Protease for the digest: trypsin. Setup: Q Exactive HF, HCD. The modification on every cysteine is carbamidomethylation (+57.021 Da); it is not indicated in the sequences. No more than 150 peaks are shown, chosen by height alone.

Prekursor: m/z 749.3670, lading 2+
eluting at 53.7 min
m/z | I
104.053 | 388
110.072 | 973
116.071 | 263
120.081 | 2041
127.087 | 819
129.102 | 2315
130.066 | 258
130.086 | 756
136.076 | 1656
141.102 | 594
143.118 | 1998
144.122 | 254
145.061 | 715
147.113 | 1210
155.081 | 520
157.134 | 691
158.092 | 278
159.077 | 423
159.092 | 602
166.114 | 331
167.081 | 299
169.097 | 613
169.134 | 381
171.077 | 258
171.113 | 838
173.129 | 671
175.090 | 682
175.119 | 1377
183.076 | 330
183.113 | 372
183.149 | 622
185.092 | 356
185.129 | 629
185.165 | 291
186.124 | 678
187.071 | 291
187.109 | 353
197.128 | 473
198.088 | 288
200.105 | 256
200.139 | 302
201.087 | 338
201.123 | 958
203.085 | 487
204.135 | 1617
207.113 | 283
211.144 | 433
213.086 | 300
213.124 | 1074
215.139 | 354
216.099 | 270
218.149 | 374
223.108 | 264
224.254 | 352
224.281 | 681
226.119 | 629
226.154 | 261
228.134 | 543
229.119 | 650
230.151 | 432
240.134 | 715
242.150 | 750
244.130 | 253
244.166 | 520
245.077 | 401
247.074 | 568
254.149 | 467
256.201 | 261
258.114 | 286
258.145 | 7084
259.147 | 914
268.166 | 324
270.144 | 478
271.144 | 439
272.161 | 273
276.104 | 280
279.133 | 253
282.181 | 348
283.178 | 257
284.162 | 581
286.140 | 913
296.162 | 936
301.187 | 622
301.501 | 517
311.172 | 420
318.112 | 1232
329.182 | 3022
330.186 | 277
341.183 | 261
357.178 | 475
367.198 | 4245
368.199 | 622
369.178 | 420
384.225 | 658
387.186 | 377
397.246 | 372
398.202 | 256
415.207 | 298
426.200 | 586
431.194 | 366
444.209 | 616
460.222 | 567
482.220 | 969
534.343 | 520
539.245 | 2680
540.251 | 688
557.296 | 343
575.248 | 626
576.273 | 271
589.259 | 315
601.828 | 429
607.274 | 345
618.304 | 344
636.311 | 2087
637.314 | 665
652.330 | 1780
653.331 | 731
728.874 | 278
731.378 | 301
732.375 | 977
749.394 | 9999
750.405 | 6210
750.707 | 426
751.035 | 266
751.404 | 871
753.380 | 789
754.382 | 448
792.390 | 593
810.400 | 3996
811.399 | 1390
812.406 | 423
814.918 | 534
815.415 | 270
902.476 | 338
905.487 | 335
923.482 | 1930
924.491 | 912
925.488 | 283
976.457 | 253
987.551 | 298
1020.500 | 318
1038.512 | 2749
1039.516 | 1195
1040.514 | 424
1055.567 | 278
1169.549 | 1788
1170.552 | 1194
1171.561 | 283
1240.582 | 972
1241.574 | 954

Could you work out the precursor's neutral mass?
Computed: 1496.719 Da. Method: (m/z − 1.00728) × 2.

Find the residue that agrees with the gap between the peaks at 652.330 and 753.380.
The interval measures 101.050 and matches threonine (T), residue mass 101.048.

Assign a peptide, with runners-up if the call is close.
SGLAMDLGTLGDYGK
Probability: 0.99

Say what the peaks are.
immonium M 104.05 | y1-H2O 129.10 | y1-NH3 130.09 | immonium Y 136.08 | internal-GL-CO 143.12 | internal-GL-CO isotope 144.12 | b2 145.06 | y1 147.11 | internal-LA-CO 157.13 | internal-GT 159.08 | internal-GL 171.11 | internal-AM-CO 175.09 | internal-LA 185.13 | y2-H2O 186.12 | y2-NH3 187.11 | internal-TL-H2O 197.13 | internal-DL-CO 201.12 | internal-AM 203.09 | y2 204.14 | internal-TL 215.14 | internal-DL 229.12 | a3 230.15 | b3-H2O 240.13 | internal-GLA 242.15 | internal-MD 247.07 | internal-LGT-H2O 254.15 | b3 258.15 | b3 isotope 259.15 | internal-LGT 272.16 | internal-DLG 286.14 | a4 301.19 | b4-H2O 311.17 | internal-AMD 318.11 | b4 329.18 | b4 isotope 330.19 | y3 367.20 | y3 isotope 368.20 | internal-DLGT 387.19 | internal-LAMD 431.19 | b5 460.22 | y4 482.22 | y5 539.25 | y5 isotope 540.25 | b6 575.25 | y11-H2O 2+ 576.27 | y6 652.33 | y6 isotope 653.33 | y7 753.38 | y7 isotope 754.38 | y8-H2O 792.39 | y8 810.40 | y8 isotope 811.40 | y8 2nd isotope 812.41 | y9 923.48 | y9 isotope 924.49 | y9 2nd isotope 925.49 | y10-H2O 1020.50 | y10 1038.51 | y10 isotope 1039.52 | y10 2nd isotope 1040.51 | y11 1169.55 | y11 isotope 1170.55 | y11 2nd isotope 1171.56 | y12 1240.58

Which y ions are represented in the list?
y1, y2, y3, y4, y5, y6, y7, y8, y9, y10, y11 and y12.

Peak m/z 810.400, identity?
m/z 810.400 is due to y8, that is, the last 8 residues (GTLGDYGK), charge 1+.

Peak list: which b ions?
b2, b3, b4, b5 and b6.